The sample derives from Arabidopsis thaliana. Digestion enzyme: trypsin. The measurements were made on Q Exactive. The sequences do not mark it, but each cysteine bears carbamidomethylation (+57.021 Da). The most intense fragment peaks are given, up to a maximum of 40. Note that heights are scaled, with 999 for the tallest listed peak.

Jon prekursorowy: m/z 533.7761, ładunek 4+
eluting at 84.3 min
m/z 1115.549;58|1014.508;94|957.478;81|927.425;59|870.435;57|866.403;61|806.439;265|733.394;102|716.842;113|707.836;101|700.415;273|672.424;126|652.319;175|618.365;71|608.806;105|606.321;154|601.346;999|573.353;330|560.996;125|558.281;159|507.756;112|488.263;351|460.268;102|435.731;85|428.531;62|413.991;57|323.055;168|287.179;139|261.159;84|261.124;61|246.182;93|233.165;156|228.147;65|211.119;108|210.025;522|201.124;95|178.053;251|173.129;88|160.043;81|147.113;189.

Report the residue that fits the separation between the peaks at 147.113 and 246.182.
Gap: 99.069 | Match: valine (V) | Residue mass: 99.068

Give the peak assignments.
y1	147.11
b2-NH3	211.12
b2	228.15
y2	246.18
int(PY)	261.12
y7^2+	435.73
a4	460.27
b4	488.26
y9^2+	507.76
y10^2+	558.28
a5	573.35
b5	601.35
y11^2+	608.81
y5	618.37
y12^2+	652.32
a6	672.42
b6	700.42
y13-H2O^2+	707.84
y13^2+	716.84
y6	733.39
y8	957.48
y9	1014.51
y10	1115.55

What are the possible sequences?
ARPYLVESTTGSHDLQMVK
Confidence in the match: 0.99

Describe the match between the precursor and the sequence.
The mass error is +1.0 ppm, as the calculated m/z is 533.7756.